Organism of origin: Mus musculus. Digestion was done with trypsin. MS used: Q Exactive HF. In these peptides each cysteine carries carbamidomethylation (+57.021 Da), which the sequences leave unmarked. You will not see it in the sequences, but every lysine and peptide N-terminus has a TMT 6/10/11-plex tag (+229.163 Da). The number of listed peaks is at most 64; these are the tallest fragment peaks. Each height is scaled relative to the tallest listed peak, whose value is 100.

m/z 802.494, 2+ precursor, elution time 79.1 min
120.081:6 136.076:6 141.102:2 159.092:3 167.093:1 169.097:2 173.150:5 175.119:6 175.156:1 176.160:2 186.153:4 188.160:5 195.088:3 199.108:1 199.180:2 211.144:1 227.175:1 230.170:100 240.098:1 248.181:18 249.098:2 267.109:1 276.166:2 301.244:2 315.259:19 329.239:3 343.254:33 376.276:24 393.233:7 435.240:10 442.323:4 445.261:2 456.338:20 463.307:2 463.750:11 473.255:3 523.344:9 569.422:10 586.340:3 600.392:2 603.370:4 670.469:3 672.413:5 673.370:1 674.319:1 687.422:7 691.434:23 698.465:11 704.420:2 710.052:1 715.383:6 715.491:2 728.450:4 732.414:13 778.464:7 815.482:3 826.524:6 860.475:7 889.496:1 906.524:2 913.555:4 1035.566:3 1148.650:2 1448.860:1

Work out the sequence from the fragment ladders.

Since the precursor at m/z 802.494 has charge 2+, its neutral mass is 1602.973 Da.

y ions in order from the C-terminus, measured from water plus a proton (19.018):
y1 376.276: +357.258 = K(+229.16)
y2 523.344: +147.068 = F
y4 691.434: +168.090 = perhaps A + P (order unknown)
y5 778.464: +87.030 = S
y6 906.524: +128.060 = Q
y7 1035.566: +129.042 = E
y8 1148.650: +113.084 = L/I
Whole peptide (MH+) minus the last y ion: 455.33 = maybe L/I + L/I, after taking off the terminal +229.16

b series | from N-terminus | start H+ (1.007):
b1 343.254: +342.247 = L/I with the terminal +229.16
b2 456.338: +113.084 = L/I
b3 569.422: +113.084 = L/I
b4 698.465: +129.043 = E
b5 826.524: +128.059 = Q
b6 913.555: +87.031 = S

Sequence with mass gaps: LLLEQS(168.090 Da)FK. L = Leu or Ile.

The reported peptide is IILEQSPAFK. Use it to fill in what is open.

168.090 Da is PA, whose residues add up to 168.090.
Peptide mass: 1602.975 Da (calculated).

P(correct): 99%
Peak identities: 120.081 -> imm(F), 230.170 -> whole tag, 315.259 -> a1, 343.254 -> b1, 376.276 -> y1, 456.338 -> b2, 523.344 -> y2, 569.422 -> b3, 670.469 -> a4, 691.434 -> y4, 698.465 -> b4, 778.464 -> y5, 826.524 -> b5, 889.496 -> y6-NH3, 906.524 -> y6, 913.555 -> b6, 1035.566 -> y7, 1148.650 -> y8